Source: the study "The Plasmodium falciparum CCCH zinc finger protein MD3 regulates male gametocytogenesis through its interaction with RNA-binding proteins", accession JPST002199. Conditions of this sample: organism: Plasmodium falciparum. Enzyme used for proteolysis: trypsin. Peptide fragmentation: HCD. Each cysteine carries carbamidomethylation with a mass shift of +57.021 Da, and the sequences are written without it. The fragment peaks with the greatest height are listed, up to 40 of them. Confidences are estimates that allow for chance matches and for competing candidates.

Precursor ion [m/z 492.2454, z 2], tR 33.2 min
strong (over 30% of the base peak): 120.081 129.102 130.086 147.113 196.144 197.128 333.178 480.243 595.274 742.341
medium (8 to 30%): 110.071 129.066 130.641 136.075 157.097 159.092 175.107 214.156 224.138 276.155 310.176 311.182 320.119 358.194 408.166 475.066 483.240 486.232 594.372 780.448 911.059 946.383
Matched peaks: {"y1 +K": 147.113, "y2 +E": 276.155, "y3 +G": 333.178, "y4 +F": 480.243, "y5 +D": 595.274, "y6 +F": 742.341, "y1-H2O": 129.102, "y1-NH3": 130.086, "b2-H2O": 224.138, "b4-H2O": 486.232, "a2": 214.156, "p-H2O^2": 483.240, "immonium F": 120.081}
Candidate sequences: {"QLFDFGEK": 0.99}
Modifications: none; Chemical formula: C46H66N10O14; Precursor error: +0.3 ppm; Explained intensity: 64%; Observed mass: 982.476 Da; Order taken from the database: Q1-L2